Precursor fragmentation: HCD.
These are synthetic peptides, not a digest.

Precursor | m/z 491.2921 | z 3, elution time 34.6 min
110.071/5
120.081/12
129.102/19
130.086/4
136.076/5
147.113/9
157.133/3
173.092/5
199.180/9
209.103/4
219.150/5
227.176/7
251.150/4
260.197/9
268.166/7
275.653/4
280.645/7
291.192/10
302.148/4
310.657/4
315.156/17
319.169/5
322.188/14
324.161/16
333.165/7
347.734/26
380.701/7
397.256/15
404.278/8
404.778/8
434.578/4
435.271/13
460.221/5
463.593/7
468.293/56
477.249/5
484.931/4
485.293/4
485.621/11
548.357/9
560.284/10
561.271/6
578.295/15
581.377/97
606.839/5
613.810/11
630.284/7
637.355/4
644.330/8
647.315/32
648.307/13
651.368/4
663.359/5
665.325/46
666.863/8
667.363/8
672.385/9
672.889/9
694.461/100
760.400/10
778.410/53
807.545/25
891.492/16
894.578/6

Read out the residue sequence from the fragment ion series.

For precursor m/z 491.2921 and charge 3+: neutral mass 1470.854 Da.

In the y series, reading runs from the C-terminus and begins at water plus a proton (19.018):
y1 147.113: +128.095 = K
y2 260.197: +113.084 = L/I
y3 397.256: +137.059 = H
y4 468.293: +71.037 = A
y5 581.377: +113.084 = L/I
y6 694.461: +113.084 = L/I
y7 807.545: +113.084 = L/I
y8 894.578: +87.033 = S
Beyond the last y ion, up to the whole peptide (MH+): 577.28 = a gap (residues unknown)

b series (read from the N-terminus; start 1.007, a proton):
b 477.249: +476.242 = a gap (residues unknown)
b 578.295: +101.046 = T
b 665.325: +87.030 = S
b 778.410: +113.085 = L/I
b 891.492: +113.082 = L/I

So far the sequence reads [gap 476.242]TSLLLAHLK, with masses in place of the unread parts. Any L could be I.

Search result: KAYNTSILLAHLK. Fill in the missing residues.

476.242: KAYN, 476.238 by calculation
Total: 1470.856 Da calculated, 1470.854 Da from the precursor.

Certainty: 0.99
Annotated peaks:
* 147.11 = y1
* 260.20 = y2
* 397.26 = y3
* 468.29 = y4
* 581.38 = y5
* 291.19 = y5²⁺
* 694.46 = y6
* 347.73 = y6²⁺
* 807.55 = y7
* 404.28 = y7²⁺
* 894.58 = y8
* 672.39 = y12²⁺
* 477.25 = b4
* 578.30 = b5
* 665.33 = b6
* 333.17 = b6²⁺
* 778.41 = b7
* 891.49 = b8
* 606.84 = b11²⁺
* 129.10 = y1-H2O
* 130.09 = y1-NH3
* 460.22 = b4-NH3
* 560.28 = b5-H2O
* 561.27 = b5-NH3
* 280.65 = b5-H2O²⁺
* 647.32 = b6-H2O
* 324.16 = b6-H2O²⁺
* 760.40 = b7-H2O
* 380.70 = b7-H2O²⁺
* 485.29 = p-H2O³⁺
* 485.62 = p-NH3³⁺
* 199.18 = internal IL-CO
* 209.10 = internal AH
* 227.18 = internal IL
* 251.15 = internal HL
* 322.19 = internal LAH
* 435.27 = internal LLAH
* 110.07 = immonium H
* 136.08 = immonium Y
* 404.78 = y7²⁺ M+1
* 672.89 = y12²⁺ M+1